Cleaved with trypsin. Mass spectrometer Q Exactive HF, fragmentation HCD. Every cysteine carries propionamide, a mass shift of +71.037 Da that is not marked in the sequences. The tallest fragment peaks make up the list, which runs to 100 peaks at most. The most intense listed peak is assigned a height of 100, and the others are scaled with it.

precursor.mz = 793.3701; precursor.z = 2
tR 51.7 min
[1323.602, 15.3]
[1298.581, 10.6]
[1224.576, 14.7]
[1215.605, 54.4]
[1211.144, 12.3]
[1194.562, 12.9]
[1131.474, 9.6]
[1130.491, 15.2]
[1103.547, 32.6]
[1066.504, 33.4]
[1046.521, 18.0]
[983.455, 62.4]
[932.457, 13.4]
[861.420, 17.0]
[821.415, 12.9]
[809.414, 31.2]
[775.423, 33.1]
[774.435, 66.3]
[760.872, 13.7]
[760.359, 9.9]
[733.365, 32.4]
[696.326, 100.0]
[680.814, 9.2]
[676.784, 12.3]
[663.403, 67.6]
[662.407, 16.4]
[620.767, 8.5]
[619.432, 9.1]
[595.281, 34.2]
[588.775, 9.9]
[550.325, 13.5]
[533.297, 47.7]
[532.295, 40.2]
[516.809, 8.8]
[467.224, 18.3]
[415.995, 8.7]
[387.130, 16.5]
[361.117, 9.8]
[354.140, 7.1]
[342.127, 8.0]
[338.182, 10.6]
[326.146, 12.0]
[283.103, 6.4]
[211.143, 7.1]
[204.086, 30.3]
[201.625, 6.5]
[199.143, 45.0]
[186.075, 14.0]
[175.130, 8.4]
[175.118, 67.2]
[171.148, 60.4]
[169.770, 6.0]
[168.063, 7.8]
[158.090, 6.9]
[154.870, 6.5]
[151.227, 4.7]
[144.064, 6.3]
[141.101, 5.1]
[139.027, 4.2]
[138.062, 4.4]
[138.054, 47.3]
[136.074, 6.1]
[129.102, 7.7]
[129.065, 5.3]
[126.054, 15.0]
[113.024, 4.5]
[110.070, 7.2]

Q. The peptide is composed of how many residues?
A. Length: 12 residues.

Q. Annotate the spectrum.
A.
136.074 → imm Y
158.090 → y1-NH3
171.148 → a2
175.118 → y1
199.143 → b2
467.224 → y3
595.281 → y4
620.767 → y9-H2O^2+
696.326 → y5
809.414 → y6
983.455 → y7
1130.491 → y8
1323.602 → y10-CH4SO

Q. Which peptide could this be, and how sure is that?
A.
1. VVEQM[+15.9949]CITQYER, 99%

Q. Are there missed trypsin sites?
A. None present.